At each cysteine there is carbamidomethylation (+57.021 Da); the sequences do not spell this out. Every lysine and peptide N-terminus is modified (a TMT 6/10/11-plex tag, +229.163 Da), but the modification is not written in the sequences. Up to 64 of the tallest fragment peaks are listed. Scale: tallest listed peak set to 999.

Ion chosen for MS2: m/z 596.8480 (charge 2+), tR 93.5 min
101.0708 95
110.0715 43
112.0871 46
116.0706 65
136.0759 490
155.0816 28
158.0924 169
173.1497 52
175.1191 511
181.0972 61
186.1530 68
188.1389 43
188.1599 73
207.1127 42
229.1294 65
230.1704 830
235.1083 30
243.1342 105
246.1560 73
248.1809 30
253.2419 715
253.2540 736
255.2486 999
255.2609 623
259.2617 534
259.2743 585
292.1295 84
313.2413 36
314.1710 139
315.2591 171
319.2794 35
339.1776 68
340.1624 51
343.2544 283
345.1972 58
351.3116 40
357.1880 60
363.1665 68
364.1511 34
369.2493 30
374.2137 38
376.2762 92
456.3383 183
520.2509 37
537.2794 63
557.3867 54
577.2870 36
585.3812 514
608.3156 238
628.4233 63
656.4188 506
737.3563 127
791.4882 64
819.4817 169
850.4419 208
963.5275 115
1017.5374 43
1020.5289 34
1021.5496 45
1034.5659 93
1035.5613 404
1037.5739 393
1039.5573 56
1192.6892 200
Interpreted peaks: 101.07: imm(Q); 112.09: imm(R-NH3); 136.08: imm(Y); 158.09: y1-NH3; 175.12: y1; 229.13: y2-NH3; 230.17: whole tag; 246.16: y2; 314.17: internal IEA; 315.26: a1; 343.25: b1; 357.19: y3-NH3; 363.17: internal AYQ; 364.15: internal EAY; 374.21: y3; 456.34: b2; 520.25: y4-NH3; 537.28: y4; 557.39: a3; 585.38: b3; 608.32: y5; 628.42: a4; 656.42: b4; 737.36: y6; 791.49: a5; 819.48: b5; 850.44: y7; 1192.69: prec
What it could be:
  LIEAYQAR, 0.99
Elemental formula: C51[13C]4H90N13[15N]O15
Error: -0.0 ppm
Protein: 2-oxoglutarate dehydrogenase, mitochondrial (MGAL_10B090584, A0A8B6CYF0)

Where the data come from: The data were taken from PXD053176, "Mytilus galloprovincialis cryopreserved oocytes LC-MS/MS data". Source organism: Mytilus galloprovincialis. Conditions of this sample: material: oocytes; multiplexed conditions: seawater control, DMSO 1.5 M, ethylene glycol 1.5 M, each cryoprotectant with flash freezing or monitored slow freezing; fraction: 4. For digestion, trypsin was used. Instrument | LTQ Orbitrap Elite.